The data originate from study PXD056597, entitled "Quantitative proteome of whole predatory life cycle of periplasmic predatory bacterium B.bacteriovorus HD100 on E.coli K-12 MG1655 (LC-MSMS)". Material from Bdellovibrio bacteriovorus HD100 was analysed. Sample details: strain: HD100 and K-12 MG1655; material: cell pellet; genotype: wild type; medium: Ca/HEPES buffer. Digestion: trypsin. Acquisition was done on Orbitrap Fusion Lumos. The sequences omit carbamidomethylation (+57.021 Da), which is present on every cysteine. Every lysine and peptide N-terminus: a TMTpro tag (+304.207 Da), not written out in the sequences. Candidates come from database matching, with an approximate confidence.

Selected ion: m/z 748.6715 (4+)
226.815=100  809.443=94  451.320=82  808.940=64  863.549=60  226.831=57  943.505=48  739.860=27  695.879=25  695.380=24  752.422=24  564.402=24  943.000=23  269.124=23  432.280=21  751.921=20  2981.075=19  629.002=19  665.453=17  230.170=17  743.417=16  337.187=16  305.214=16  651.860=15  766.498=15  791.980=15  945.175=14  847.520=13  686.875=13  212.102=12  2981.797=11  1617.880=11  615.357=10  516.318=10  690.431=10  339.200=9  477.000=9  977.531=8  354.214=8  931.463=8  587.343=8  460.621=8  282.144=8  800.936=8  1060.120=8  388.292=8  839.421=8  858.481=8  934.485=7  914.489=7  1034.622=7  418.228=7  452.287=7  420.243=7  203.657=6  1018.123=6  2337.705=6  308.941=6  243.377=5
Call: DKYGTESLNPNGLMPTTLK (prob. 99%)
Modifications: only the fixed ones
Molecular formula: C114[13C]21H222N26[15N]6O40S
Error: +0.0 ppm
Protein match: Delta-aminolevulinic acid dehydratase (hemB, Q6MHU2)
Residues: 99-117
Measured neutral mass: 2990.657 Da
Residues the ladder does not order: K2-T5, P10-N11, L13-M14
Assigned peaks: 451.320 [y1], 564.402 [y2], 665.453 [y3], 766.498 [y4], 863.549 [y5], 432.280 [y5²⁺], 420.243 [b1], 587.343 [b5²⁺], 651.860 [b6²⁺], 695.380 [b7²⁺], 751.921 [b8²⁺], 808.940 [b9²⁺], 914.489 [b11²⁺], 943.000 [b12²⁺], 934.485 [b12-NH3²⁺], 269.124 [internal PNG], 305.214 [whole tag], 695.879 [b7²⁺+i], 752.422 [b8²⁺+i], 809.443 [b9²⁺+i], 943.505 [b12²⁺+i]